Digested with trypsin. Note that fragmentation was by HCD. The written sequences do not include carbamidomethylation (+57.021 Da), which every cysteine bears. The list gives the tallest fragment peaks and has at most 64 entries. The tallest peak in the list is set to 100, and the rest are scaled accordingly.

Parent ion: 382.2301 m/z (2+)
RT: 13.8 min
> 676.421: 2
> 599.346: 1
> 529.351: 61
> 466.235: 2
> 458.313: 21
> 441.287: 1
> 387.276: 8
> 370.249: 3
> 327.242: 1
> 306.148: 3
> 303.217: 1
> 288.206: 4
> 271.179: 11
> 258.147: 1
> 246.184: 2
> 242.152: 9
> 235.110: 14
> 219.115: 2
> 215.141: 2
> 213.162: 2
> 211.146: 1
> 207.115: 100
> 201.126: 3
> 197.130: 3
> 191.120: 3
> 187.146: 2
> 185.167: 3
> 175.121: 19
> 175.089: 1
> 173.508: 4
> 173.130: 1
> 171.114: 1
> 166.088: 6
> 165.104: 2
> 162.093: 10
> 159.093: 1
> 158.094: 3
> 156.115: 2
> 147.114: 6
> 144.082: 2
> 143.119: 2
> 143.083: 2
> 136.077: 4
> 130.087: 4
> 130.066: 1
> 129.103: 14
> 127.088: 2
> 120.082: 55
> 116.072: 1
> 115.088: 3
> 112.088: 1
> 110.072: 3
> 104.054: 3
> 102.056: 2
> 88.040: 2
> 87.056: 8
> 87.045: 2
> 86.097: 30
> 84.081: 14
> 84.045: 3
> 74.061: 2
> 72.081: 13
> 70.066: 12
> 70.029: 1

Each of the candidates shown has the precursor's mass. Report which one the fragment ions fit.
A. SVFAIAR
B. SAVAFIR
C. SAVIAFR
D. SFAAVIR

SFAAVIR, labeled D.

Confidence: 0.99
Fragment assignments:
imm(V)	72.081
imm(L/I)	86.097
imm(R-NH3)	112.088
int(AA-CO)	115.088
imm(F)	120.082
int(AA)	143.083
int(AV-CO)	143.119
y1-NH3	158.094
int(AV)	171.114
y1	175.121
int(VI-CO)	185.167
int(FA-CO)	191.120
a2	207.115
int(VI)	213.162
int(FA)	219.115
b2	235.110
int(AAV)	242.152
y2-NH3	271.179
y2	288.206
b3	306.148
y3-NH3	370.249
y3	387.276
y4-NH3	441.287
y4	458.313
y5	529.351
y6	676.421